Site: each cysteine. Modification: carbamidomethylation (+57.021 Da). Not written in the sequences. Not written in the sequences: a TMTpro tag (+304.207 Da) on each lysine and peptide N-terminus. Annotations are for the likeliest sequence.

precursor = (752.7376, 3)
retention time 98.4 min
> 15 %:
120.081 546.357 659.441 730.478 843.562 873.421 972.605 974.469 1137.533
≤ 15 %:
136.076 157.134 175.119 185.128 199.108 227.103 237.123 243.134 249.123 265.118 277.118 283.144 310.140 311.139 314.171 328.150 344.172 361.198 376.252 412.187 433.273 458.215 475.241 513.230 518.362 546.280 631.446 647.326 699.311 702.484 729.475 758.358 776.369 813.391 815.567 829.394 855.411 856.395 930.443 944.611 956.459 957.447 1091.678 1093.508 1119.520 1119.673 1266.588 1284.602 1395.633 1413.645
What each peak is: 120.08 [imm. F], 136.08 [imm. Y], 157.13 [LA-CO internal], 175.12 [y1], 185.13 [LA internal], 199.11 [TP internal], 227.10 [PE internal], 237.12 [YT-CO internal], 243.13 [LE internal], 249.12 [EF-CO internal], 265.12 [YT internal], 277.12 [EF internal], 283.14 [FY-CO internal], 310.14 [TPE-H2O internal], 311.14 [FY internal], 314.17 [ALE internal], 328.15 [TPE internal], 344.17 [y2-NH3], 361.20 [y2], 376.25 [b1], 412.19 [FYT internal], 433.27 [b2], 458.22 [y3-NH3], 475.24 [y3], 513.23 [PETAN internal], 518.36 [a3], 546.28 [y4], 546.36 [b3], 631.45 [a4], 647.33 [y5], 659.44 [b4], 699.31 [PETANW internal], 702.48 [a5], 730.48 [b5], 758.36 [y6-H2O], 776.37 [y6], 815.57 [a6], 843.56 [b6], 855.41 [y7-H2O], 856.40 [y7-NH3], 873.42 [y7], 944.61 [a7], 956.46 [y8-H2O], 957.45 [y8-NH3], 972.61 [b7], 974.47 [y8], 1091.68 [a8], 1119.52 [y9-H2O], 1119.67 [b8], 1137.53 [y9], 1266.59 [y10-H2O], 1284.60 [y10], 1395.63 [y11-H2O], 1413.65 [y11]
Likeliest peptide: AGLLALEFYTPETANWR, probability 99%
Modifications: only the fixed ones; Molecular formula: C99[13C]7H159N23[15N]2O29; Error: -0.1 ppm; Backbone bonds with an ion: 16 of 16; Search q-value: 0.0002; Precursor neutral mass: 2255.191 Da

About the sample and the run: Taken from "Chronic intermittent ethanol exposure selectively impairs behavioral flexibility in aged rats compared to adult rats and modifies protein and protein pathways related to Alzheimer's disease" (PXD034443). Material from Rattus norvegicus was analysed. Conditions of this sample: material: hippocampus; time: young adult (8 weeks old at start); tmt mix: ethanol gavage and water gavage rats; fraction: 11. The protein sample was treated with trypsin for digestion. Analysis was carried out on Q Exactive HF.